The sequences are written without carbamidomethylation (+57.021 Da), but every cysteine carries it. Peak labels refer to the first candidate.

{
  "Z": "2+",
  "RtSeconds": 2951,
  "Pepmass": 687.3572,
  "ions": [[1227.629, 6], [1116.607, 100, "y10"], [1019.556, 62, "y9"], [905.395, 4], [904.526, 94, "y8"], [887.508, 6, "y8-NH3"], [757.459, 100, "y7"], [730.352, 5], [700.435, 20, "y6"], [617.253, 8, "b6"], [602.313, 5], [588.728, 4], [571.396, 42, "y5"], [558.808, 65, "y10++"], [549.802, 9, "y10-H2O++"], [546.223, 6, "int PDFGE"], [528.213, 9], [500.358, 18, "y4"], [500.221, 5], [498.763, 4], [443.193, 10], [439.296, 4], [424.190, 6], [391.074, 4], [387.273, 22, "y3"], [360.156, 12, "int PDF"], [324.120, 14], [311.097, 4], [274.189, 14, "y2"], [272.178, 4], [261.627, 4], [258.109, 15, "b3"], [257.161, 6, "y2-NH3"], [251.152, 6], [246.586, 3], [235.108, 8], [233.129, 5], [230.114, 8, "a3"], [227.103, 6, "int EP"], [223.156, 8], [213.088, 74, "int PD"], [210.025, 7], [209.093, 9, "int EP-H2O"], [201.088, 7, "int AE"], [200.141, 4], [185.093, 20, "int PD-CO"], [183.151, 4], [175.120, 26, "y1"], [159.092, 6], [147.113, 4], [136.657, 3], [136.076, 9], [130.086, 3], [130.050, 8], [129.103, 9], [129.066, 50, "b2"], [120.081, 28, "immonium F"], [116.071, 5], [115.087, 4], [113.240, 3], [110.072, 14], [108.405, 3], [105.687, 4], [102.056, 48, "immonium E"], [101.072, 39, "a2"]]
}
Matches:
- GAEPDFGEALIVR (99%)
PTMs: none | Elemental formula: C61H96N16O20 | Mass error: +0.8 ppm | Bond coverage: 11 of 12 | From protein: Uncharacterized protein (FUG_LOCUS89403, A0A2H3HL50) | Protein's organism: Gibberella zeae | Order taken from the database: G1-A2

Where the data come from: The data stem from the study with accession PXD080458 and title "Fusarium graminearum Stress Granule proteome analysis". The sample material stems from Fusarium graminearum. Sample details: extract: stress granule-enriched fraction. Proteins were proteolysed with trypsin. Acquisition was done on Q Exactive.